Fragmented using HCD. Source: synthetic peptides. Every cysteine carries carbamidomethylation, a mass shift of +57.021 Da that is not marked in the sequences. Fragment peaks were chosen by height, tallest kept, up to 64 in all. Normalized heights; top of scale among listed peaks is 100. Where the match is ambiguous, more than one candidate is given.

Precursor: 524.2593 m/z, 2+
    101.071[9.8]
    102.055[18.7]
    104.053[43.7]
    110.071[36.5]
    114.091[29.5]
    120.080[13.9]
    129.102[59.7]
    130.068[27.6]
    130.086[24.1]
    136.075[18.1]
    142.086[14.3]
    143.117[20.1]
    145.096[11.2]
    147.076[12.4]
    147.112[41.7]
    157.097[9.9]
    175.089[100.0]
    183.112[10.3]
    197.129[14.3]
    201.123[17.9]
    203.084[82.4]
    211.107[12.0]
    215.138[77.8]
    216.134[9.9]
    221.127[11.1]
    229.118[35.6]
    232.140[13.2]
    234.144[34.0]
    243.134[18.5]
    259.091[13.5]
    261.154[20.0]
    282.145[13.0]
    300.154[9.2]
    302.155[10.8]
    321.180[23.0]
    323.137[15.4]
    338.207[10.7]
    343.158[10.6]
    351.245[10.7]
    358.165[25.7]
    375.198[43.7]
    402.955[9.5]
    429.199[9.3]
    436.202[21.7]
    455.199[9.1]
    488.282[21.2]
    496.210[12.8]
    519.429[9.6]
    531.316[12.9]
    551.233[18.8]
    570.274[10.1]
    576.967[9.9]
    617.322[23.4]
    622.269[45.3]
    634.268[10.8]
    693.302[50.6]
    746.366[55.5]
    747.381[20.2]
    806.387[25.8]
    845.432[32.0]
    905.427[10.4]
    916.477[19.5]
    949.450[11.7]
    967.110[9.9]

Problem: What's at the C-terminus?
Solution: It is lysine (K).

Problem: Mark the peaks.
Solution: immonium E = 102.055, immonium M = 104.053, y1-H2O = 129.102, y1-NH3 = 130.086, y1 = 147.112, a2 = 175.089, b2 = 203.084, y2 = 261.154, int. AVE-H2O = 282.145, int. AVE = 300.154, b3 = 302.155, y3-NH3 = 358.165, y3 = 375.198, int. AVEE = 429.199, y4 = 488.282, y5 = 617.322, y6 = 746.366, y7 = 845.432, y8 = 916.477

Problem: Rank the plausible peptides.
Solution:
- MAVEEINNK	99%

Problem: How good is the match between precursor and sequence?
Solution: Theoretical m/z 524.2606; mass error -2.5 ppm.

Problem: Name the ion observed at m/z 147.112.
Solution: That peak, m/z 147.112, is y1: the last residue (K), charge 1+.

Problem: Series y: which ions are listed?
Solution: y1, y2, y3, y4, y5, y6, y7 and y8.